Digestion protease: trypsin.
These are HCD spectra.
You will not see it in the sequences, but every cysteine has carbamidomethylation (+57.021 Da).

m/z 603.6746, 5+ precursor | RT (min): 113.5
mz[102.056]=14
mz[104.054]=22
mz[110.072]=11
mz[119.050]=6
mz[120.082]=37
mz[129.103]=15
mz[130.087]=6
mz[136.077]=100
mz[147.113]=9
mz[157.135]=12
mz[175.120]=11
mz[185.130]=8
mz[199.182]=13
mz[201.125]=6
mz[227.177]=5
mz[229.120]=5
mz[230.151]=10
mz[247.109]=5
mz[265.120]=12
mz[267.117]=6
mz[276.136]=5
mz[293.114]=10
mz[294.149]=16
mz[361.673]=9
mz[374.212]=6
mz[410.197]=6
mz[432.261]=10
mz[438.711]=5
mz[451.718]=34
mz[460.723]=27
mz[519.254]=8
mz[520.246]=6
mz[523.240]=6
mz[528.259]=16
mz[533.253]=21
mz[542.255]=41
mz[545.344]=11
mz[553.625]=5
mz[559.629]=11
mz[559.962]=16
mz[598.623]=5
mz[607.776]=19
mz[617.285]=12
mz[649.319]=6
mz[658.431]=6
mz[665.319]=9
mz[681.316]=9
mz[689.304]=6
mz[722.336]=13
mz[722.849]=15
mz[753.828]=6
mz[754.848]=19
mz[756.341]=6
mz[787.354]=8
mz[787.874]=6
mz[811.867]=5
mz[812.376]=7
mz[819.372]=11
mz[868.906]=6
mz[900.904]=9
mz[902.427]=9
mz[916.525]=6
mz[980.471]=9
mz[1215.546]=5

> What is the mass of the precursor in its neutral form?
Result 3013.337 Da; calc: (m/z − 1.00728) × 5.

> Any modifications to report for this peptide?
Yes - oxidation on M24.

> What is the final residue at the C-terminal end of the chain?
It is lysine (K).

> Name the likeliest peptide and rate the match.
NHRDAGAPTYMYEFQYRPSFSSDM[Oxidation]K
Estimated confidence: 99%

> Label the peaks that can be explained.
* 136.077 = imm. Y
* 542.255 = b10^2+
* 120.082 = imm. F
* 451.718 = b9-H2O^2+
* 460.723 = b9^2+
* 104.054 = imm. M
* 533.253 = b10-H2O^2+
* 607.776 = b11^2+
* 754.848 = y12^2+
* 294.149 = y2
* 129.103 = y1-H2O
* 722.849 = y12-CH4SO^2+
* 102.056 = imm. E
* 722.336 = b7
* 617.285 = y10^2+
* 265.120 = int TY
* 110.072 = imm. H
* 230.151 = y2-CH4SO
* 293.114 = int YE
* 147.113 = y1
* 361.673 = b7^2+
* 902.427 = b9-H2O
* 681.316 = y11^2+
* 900.904 = y14^2+
* 868.906 = y14-CH4SO^2+
* 523.240 = b4
* 649.319 = y11-CH4SO^2+
* 689.304 = b12^2+
* 753.828 = b13^2+
* 130.087 = y1-NH3
* 410.197 = b8^2+
* 1215.546 = y10-H2O
* 276.136 = int FQ
* 247.109 = int TY-H2O

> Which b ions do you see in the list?
b4, b7, b8, b9, b10, b11, b12 and b13.

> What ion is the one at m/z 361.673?
The ion b7^2+ gives the peak at m/z 361.673; it corresponds to the first 7 residues (NHRDAGA), charge 2+.